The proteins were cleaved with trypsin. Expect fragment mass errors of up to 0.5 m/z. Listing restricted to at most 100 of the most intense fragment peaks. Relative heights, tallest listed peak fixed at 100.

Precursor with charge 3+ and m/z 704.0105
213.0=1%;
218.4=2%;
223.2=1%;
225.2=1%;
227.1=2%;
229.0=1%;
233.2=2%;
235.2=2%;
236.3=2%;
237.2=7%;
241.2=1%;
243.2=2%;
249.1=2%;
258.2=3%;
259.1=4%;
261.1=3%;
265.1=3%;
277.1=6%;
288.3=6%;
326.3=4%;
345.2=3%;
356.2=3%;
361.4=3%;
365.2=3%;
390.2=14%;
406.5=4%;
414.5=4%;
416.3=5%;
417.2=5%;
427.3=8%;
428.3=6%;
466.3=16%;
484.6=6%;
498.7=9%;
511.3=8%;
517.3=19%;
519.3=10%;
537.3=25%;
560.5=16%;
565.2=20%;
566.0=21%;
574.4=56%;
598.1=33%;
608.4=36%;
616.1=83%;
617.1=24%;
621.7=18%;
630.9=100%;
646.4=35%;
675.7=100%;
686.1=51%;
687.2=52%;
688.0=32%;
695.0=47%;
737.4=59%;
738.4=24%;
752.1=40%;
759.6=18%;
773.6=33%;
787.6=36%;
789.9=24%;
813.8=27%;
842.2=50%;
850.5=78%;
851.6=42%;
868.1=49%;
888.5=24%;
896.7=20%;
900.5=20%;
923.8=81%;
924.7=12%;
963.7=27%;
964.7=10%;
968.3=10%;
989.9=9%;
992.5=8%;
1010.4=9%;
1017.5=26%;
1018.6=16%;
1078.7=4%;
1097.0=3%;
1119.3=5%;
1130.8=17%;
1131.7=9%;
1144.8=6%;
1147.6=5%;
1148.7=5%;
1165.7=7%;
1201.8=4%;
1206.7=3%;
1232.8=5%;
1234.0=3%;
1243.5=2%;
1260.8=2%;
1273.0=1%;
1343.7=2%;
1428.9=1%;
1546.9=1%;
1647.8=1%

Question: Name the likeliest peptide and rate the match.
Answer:
1. TYYHNMVTHLLEAAYQR (confident, 99%)

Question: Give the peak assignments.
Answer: 237.2 = a2; 265.1 = b2; 466.3 = y3; 519.3 = y4-H2O; 537.3 = y4; 565.2 = b4; 574.4 = b9^2; 608.4 = y5; 616.1 = y15^3; 630.9 = b10^2; 646.4 = b16^3; 687.2 = b11^2; 737.4 = y6; 738.4 = y6 M+1; 752.1 = b12^2; 773.6 = y13^2; 787.6 = b13^2; 842.2 = y14^2; 850.5 = y7; 851.6 = y7 M+1; 923.8 = y15^2; 963.7 = y8; 964.7 = y8 M+1; 968.3 = b16^2; 992.5 = b8-H2O; 1010.4 = b8; 1147.6 = b9; 1201.8 = y10

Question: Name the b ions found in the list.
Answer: b2, b4, b8, b9, b10, b11, b12, b13 and b16.

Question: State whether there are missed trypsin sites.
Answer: Missed cleavages: none.

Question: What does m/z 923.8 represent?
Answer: The peak at m/z 923.8 belongs to y15^2, i.e. the last 15 residues (YHNMVTHLLEAAYQR), charge 2+.

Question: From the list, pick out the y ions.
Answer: y3, y4, y5, y6, y7, y8, y10, y13, y14 and y15.